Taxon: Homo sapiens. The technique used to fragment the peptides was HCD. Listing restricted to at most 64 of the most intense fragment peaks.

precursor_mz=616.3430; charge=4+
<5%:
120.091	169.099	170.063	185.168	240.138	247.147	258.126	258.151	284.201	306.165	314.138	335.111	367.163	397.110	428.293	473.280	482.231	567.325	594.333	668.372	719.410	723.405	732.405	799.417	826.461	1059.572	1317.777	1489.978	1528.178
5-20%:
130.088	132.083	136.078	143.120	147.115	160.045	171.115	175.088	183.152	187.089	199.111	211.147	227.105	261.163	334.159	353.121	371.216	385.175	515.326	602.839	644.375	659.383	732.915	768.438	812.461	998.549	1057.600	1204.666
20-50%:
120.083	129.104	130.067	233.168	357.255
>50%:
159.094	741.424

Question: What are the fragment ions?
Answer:
| m/z | ion |
|---|---|
| 147.115 | y1 +K |
| 357.255 | y3 +PL |
| 428.293 | y4 +A |
| 515.326 | y5 +S |
| 644.375 | y6 +E |
| 741.424 | y7 +P |
| 371.216 | y7++ |
| 812.461 | y8 +A |
| 998.549 | y9 +W |
| 258.151 | b2 +KE |
| 473.280 | b4 +SK |
| 1057.600 | b9 |
| 1204.666 | b10 +F |
| 602.839 | b10++ |
| 659.383 | b11++ +I |
| 732.915 | b12++ +F |
| 129.104 | y1-H2O |
| 130.088 | y1-NH3 |
| 240.138 | b2-H2O |
| 594.333 | b10-NH3++ |
| 169.099 | int AP |
| 183.152 | int PL-CO |
| 199.111 | int PE-CO |
| 211.147 | int PL |
| 227.105 | int PE |
| 233.168 | int FI-CO |
| 247.147 | int VF |
| 258.126 | int WA |
| 261.163 | int FI |
| 306.165 | int FW-CO |
| 314.138 | int PES |
| 334.159 | int FW |
| 385.175 | int APES |
| 482.231 | int PESAP |
| 120.083 | immonium F |
| 159.094 | immonium W |

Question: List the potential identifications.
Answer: KESKKEDLVFIFWAPESAPLK
Confidence: secure
Other possibilities: none found